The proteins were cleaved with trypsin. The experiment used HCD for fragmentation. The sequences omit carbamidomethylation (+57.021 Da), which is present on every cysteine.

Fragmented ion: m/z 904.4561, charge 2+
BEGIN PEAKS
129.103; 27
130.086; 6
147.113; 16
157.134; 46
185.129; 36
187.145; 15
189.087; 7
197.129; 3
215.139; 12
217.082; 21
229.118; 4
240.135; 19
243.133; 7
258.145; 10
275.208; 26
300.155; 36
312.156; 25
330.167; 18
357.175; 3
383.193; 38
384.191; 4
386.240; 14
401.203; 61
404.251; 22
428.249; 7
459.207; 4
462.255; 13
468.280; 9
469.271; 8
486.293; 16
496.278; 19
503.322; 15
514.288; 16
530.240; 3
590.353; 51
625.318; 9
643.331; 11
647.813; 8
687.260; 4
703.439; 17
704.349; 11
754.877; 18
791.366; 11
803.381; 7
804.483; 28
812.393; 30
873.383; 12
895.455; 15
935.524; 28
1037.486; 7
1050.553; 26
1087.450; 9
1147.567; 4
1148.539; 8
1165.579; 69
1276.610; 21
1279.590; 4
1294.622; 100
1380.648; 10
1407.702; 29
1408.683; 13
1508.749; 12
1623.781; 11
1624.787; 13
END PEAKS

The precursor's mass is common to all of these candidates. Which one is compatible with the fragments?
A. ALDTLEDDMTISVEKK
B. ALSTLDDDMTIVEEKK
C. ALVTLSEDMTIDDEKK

It's A: ALDTLEDDMTISVEKK.

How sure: 0.99
Peak labels:
1294.62  y11
1165.58  y10
401.20  b4
590.35  y5
157.13  a2
383.19  b4-H2O
185.13  b2
300.16  b3
812.39  y14(2+)
1407.70  y12
935.52  y8
804.48  y7
129.10  y1-H2O
1050.55  y9
275.21  y2
312.16  int LDT-H2O
404.25  y3
1276.61  y11-H2O
217.08  int DT
240.14  int EK-H2O
496.28  b5-H2O
754.88  y13(2+)
330.17  int LDT
703.44  y6
514.29  b5
147.11  y1
486.29  y4-NH3
187.15  int TL-CO
895.46  prec-H2O(2+)
503.32  y4
386.24  y3-H2O
1624.79  y14 M+1
215.14  int TL
1508.75  y13
873.38  b8
704.35  y12(2+)
1623.78  y14
643.33  b6
258.15  int EK
625.32  b6-H2O
647.81  y11(2+)
243.13  int LE
803.38  y14-H2O(2+)
189.09  int DT-CO
130.09  y1-NH3
1147.57  y10-H2O
229.12  int LD
459.21  int DTLE
197.13  int TL-H2O